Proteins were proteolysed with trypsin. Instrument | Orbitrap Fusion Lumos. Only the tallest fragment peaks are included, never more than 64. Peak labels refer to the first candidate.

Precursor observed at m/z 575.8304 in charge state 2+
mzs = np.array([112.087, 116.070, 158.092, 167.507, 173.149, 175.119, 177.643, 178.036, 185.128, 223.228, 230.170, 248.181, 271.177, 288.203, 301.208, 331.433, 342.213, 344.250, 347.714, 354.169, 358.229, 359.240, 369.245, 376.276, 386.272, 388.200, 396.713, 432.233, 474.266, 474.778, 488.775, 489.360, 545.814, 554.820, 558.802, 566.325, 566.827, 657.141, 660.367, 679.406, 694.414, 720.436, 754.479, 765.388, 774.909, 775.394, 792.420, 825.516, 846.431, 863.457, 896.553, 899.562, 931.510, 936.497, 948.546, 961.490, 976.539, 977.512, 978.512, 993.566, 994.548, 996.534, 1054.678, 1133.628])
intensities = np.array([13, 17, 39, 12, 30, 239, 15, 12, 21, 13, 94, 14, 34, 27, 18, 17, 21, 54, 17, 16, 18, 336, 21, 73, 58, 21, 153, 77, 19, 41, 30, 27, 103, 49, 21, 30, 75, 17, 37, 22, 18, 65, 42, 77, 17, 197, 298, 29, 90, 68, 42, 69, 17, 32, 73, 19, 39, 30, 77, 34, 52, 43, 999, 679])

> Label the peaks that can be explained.
175.119 is y1, 288.203 is y2, 359.240 is y3, 474.266 is y4, 765.388 is y6, 386.272 is b1, 792.420 is b4, 396.713 is b4^2, 863.457 is b5, 432.233 is b5^2, 976.539 is b6, 488.775 is b6^2, 158.092 is y1-17, 271.177 is y2-17, 342.213 is y3-17, 660.367 is b3-17, 775.394 is b4-17, 388.200 is b4-17^2, 846.431 is b5-17, 948.546 is a6, 566.827 is p-18^2, 112.087 is Imm-R-17, 230.170 is intact tag

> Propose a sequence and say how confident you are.
(tmt)-RYQDAIR (very likely, 95%)

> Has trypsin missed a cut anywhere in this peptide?
Yes, 1: after R1.

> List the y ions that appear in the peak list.
y1, y2, y3, y4 and y6.

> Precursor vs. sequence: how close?
The deviation from the calculated m/z of 575.8301 is +0.4 ppm.